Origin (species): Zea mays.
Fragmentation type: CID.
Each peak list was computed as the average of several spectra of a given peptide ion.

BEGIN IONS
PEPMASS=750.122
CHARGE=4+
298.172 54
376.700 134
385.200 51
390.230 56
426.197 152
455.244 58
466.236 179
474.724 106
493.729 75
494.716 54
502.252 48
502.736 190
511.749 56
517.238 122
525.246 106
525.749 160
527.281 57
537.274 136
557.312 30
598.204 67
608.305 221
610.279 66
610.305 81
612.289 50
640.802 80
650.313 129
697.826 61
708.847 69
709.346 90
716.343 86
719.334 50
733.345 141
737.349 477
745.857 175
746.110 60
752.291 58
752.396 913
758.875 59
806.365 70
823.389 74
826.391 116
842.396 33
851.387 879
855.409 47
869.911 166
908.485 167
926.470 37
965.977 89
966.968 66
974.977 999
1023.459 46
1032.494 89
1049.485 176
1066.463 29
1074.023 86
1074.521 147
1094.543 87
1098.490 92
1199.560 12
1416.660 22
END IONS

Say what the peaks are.
390.230 → y4
527.281 → y5
752.396 → y8
376.700 → y8(2+)
908.485 → y10
1094.543 → y12
612.289 → y13(2+)
640.802 → y14(2+)
697.826 → y15(2+)
733.345 → y16(2+)
826.391 → y18(2+)
869.911 → y19(2+)
974.977 → y21(2+)
650.313 → y21(3+)
716.343 → y23(3+)
466.236 → b5
537.274 → b6
608.305 → b7
737.349 → b8
851.387 → b9
426.197 → b9(2+)
474.724 → b10(2+)
1049.485 → b11
525.246 → b11(2+)
965.977 → y21-H2O(2+)
719.334 → b8-H2O
1416.660 → b15-NH3
709.346 → a8
823.389 → a9
745.857 → parent-NH3(4+)
298.172 → PIS internal
385.200 → PISS internal
746.110 → parent-NH3(4+) iso1

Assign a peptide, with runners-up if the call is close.
1. SHAAVAAENPTPISSVANGEGEGVPGAHTAAK (confidence 99%)

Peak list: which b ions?
b5, b6, b7, b8, b9, b10 and b11.

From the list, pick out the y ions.
y4, y5, y8, y10, y12, y13, y14, y15, y16, y18, y19, y21 and y23.

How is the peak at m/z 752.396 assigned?
m/z 752.396 represents y8, namely the last 8 residues (PGAHTAAK), charge 1+.

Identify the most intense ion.
The signal at m/z 974.977 is annotated y21(2+): the last 21 residues (PISSVANGEGEGVPGAHTAAK), charge 2+.